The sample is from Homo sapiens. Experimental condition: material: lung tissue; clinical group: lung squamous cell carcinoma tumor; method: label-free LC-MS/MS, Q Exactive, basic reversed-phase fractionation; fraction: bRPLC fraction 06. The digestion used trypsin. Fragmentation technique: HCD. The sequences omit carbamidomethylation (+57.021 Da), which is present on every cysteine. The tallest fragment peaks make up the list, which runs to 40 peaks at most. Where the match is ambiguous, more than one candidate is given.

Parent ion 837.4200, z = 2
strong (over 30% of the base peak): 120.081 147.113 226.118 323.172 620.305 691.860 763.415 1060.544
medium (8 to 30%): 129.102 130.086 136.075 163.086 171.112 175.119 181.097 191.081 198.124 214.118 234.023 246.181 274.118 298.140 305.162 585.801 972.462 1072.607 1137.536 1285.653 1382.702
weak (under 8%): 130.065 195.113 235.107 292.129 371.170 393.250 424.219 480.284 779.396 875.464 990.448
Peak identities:
1060.54: y9
120.08: immonium F
691.86: y12^2
323.17: int(PPQ)
763.42: y6
226.12: int(PQ)
620.31: int(PPQPAE)
147.11: y1
1285.65: y11
129.10: y1-18
163.09: a1
191.08: b1
246.18: y2
130.09: y1-17
274.12: b2-18
298.14: int(PAE)
585.80: y10-18^2
198.12: int(PQ-28)
1382.70: y12
195.11: int(PP)
292.13: b2
424.22: int(TPPQ)
235.11: int(SF)
480.28: y4
393.25: y3
371.17: b3-18
Interpretation: [+43.0058]-FTPPQPAEPWSFVK (0.99)
Mods: carbamylation on the N-terminus; Calculated mass: 1672.8249 Da; Source protein: Liver carboxylesterase 1 (CES1, P23141); Position in protein: 65-78; Observed mass: 1672.825 Da; Residues the ladder does not order: P4-Q5, P6-E8, P9-W10